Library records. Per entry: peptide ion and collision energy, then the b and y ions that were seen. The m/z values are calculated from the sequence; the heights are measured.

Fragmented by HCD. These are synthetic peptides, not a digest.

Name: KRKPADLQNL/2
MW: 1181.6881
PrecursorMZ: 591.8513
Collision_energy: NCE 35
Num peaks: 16
132.102 11 y1
246.145 30 y2
285.203 9 b2
291.198 5 b5++
348.711 22 b6++
374.203 6 y3
405.253 55 b7++
413.298 19 b3
469.283 99 b8++
526.304 72 b9++
581.388 18 b5
696.415 100 b6
770.404 5 y7
809.499 44 b7
898.499 6 y8
937.558 71 b8

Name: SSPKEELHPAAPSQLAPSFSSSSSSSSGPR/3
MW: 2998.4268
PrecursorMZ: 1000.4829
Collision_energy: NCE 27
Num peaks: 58
175.071 2 b2
175.119 1 y1
329.193 3 y3
400.219 1 b4
454.727 2 b8++
503.254 2 b9++
503.257 2 y5
529.262 2 b5
538.772 2 b10++
574.291 11 b11++
590.289 2 y6
622.817 1 b12++
630.279 6 y13++
658.304 2 b6
666.333 3 b13++
677.321 4 y7
678.805 64 y14++
714.323 11 y15++
730.362 18 b14++
764.353 7 y8
770.866 1 y16++
771.388 3 b7
786.904 32 b15++
822.423 89 b16++
834.895 1 y17++
851.385 10 y9
870.949 3 b17++
908.447 23 b8
914.465 3 b18++
926.937 13 y19++
938.417 12 y10
962.456 6 y20++
988.000 5 b19++
1025.449 21 y11
1031.516 5 b20++
1046.501 21 y22++
1075.032 2 b21++
1076.537 4 b10
1115.030 2 y23++
1118.548 1 b22++
1147.574 16 b11
1171.572 1 y24++
1172.518 10 y12
1205.580 2 b24++
1236.094 2 y25++
1244.627 1 b12
1259.550 7 y13
1300.615 3 y26++
1331.659 1 b13
1356.603 100 y14
1413.165 1 b29++
1413.189 1 y28++
1427.640 15 y15
1459.718 2 b14
1540.724 5 y16
1572.802 3 b15
1643.839 13 b16
1852.867 2 y19

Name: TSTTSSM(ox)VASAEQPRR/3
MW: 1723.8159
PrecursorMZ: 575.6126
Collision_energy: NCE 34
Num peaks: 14
175.119 20 y1
189.087 41 b2
278.669 9 y4++
422.225 10 y7++
457.744 41 y8++
507.278 46 y9++
556.331 12 y4
580.796 25 y10++
624.312 39 y11++
667.828 99 y12++
718.352 91 y13++
768.875 100 y14++
812.391 26 y15++
843.443 7 y7

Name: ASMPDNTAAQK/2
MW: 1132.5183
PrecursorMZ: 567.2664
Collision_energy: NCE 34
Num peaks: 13
147.113 6 y1
159.076 7 b2
275.171 3 y2
346.208 8 y3
417.246 7 y4
422.712 65 y8++
488.232 9 y9++
518.293 5 y5
632.336 15 y6
747.363 21 y7
844.416 100 y8
975.456 6 y9
1062.488 1 y10

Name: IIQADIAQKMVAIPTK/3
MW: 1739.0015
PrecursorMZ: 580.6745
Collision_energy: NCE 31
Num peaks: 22
147.113 11 y1
227.175 25 b2
248.160 8 y2
345.213 100 y3
355.234 5 b3
458.297 8 y4
529.334 11 y5
541.298 2 b5
543.821 5 y10++
600.363 8 y11++
628.403 11 y6
657.876 12 y12++
693.395 38 y13++
757.424 64 y14++
759.443 14 y7
813.966 18 y15++
887.538 12 y8
1015.597 8 y9
1086.634 16 y10
1282.719 2 b12
1314.745 2 y12
1385.782 4 y13